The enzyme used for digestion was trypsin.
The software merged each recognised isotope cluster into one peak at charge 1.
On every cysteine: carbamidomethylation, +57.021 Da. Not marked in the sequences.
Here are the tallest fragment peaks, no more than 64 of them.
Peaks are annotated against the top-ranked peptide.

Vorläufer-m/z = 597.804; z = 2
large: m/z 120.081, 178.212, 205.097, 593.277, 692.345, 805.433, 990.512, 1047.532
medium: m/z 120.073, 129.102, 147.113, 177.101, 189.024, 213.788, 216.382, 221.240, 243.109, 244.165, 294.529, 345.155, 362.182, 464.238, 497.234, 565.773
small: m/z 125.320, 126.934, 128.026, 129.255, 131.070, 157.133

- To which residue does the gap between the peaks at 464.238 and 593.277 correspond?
  The gap equals 129.039 and corresponds to glutamate (E), which has a residue mass of 129.043.

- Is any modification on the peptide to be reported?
  Yes - deamidation on N9.

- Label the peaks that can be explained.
  147.11	y(1)
464.24	y(4)
593.28	y(5)
692.35	y(6)
805.43	y(7)
990.51	y(10)
1047.53	y(11)
205.10	b(2)
129.10	y(1)-H2O
177.10	a(2)
243.11	internal GGGA
120.08	imm(F)

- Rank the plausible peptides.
  FGGGAIVEN(deam)TTK
Certainty: 95%

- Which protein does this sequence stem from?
  Phosphotriesterase-related protein (LOC113498045, A0A7E5VZM3, Trichoplusia ni), residues 89 to 100.

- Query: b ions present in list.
  b2.

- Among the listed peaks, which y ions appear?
  y1, y4, y5, y6, y7, y10 and y11.